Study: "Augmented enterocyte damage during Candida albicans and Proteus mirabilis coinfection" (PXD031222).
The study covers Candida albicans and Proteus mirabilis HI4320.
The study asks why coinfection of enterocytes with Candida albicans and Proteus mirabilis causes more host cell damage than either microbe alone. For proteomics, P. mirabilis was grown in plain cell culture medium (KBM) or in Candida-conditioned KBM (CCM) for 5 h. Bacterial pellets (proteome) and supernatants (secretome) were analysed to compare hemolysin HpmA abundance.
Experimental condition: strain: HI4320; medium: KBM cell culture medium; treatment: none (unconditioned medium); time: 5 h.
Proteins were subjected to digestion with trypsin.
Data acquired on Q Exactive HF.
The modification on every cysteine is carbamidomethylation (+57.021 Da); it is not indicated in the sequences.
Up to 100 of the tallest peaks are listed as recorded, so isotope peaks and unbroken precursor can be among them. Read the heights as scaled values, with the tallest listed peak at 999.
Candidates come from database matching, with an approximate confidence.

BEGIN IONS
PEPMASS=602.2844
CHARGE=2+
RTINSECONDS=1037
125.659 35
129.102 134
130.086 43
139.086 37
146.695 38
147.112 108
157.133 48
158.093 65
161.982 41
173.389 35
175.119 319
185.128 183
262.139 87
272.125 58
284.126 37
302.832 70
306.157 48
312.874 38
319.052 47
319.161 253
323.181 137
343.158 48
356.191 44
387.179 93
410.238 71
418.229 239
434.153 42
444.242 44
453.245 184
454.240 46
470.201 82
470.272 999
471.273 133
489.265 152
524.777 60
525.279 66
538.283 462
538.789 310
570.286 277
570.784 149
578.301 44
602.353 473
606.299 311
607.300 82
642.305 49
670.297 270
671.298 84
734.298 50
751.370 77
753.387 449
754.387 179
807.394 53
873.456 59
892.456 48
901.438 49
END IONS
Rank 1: M[Oxidation]M[Oxidation]RPGEPPTR
Confidence in the match: 0.90
Calculated mass: 1202.5536 Da
Precursor error: +0.5 ppm
Matched intensity: 45%
Cleavages seen: 3 of 9
Protein match: DNA-directed RNA polymerase subunit beta (rpoB, B4EYU9)
Location: 369-378
Species: Proteus mirabilis
Matched peaks:
175.119,y(1)
470.272,y(4)
753.387,y(7)
734.298,b(6)
158.093,y(1)-NH3
356.191,y(3)-NH3
453.245,y(4)-NH3
892.456,y(8)-NH3
387.179,b(3)-CH4SO
434.153,b(3)-NH3
670.297,b(6)-CH4SO
570.286,prec-CH4SO++
284.126,internal-PGE
471.273,y(4) M+1
570.784,prec-CH4SO++ M+1
671.298,b(6)-CH4SO M+1
754.387,y(7) M+1